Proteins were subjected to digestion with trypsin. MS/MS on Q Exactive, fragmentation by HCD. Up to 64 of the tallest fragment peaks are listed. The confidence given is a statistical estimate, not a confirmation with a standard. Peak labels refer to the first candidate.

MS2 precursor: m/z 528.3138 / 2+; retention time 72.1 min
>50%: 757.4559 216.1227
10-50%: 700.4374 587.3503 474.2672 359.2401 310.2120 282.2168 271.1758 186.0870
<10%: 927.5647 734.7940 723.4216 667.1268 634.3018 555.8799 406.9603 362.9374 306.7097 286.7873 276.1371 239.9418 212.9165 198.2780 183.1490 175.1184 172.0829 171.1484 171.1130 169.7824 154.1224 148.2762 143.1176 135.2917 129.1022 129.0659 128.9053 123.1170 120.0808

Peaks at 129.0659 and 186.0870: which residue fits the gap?
The interval measures 57.0211 and matches glycine (G), residue mass 57.0215.

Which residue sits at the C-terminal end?
R, that is, arginine.

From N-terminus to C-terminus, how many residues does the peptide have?
11 residues long.

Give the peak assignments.
y1 +R = 175.1184; y3 +IA = 359.2401; y4 +D = 474.2672; y5 +L = 587.3503; y6 +L = 700.4374; y7 +G = 757.4559; y9 +GL = 927.5647; b2 +GA = 129.0659; b3 +G = 186.0870; int. GL-CO = 143.1176; int. GL = 171.1130

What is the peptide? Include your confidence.
GAGLGLLDIAR - 99%

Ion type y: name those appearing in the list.
y1, y3, y4, y5, y6, y7 and y9.

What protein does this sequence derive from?
Uncharacterized protein (THSYN_03705, A0A2K8U3J5), residues 146 to 156.

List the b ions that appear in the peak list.
b2 and b3.